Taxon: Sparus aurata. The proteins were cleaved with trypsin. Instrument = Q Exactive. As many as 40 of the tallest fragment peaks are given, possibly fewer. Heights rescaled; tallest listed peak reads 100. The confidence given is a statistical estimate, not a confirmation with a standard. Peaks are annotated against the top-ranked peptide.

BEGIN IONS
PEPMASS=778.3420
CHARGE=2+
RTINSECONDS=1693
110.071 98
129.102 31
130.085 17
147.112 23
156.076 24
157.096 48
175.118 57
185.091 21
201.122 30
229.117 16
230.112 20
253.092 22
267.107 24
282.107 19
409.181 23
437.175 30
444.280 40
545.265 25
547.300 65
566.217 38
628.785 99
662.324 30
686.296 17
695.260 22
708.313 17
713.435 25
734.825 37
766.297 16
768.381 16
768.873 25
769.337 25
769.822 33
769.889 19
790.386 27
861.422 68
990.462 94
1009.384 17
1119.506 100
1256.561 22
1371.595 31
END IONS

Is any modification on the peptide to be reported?
Nope.

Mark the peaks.
y(1) 175.118
y(4) 547.300
y(5) 662.324
y(6) 790.386
y(7) 861.422
y(8) 990.462
y(9) 1119.506
y(10) 1256.561
y(10)++ 628.785
y(11) 1371.595
y(11)++ 686.296
y(12)++ 734.825
b(2) 185.091
b(4) 437.175
b(5) 566.217
b(6) 695.260
b(7) 766.297
b(9) 1009.384
b(3)-H2O 282.107
a(2) 157.096
a(4) 409.181
p-H2O++ 769.337
p-NH3++ 769.822
internal DH 253.092
internal HE 267.107
imm(H) 110.071

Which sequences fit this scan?
- SPDHEEAQDQLMR, probability 99%

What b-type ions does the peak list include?
b2, b4, b5, b6, b7 and b9.

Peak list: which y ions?
y1, y4, y5, y6, y7, y8, y9, y10, y11 and y12.

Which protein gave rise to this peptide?
DnaJ homolog subfamily C member 3 (dnajc3b, A0A671UVA5), residues 136 to 148.

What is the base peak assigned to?
m/z 1119.506: y(9), the last 9 residues (EEAQDQLMR), charge 1+.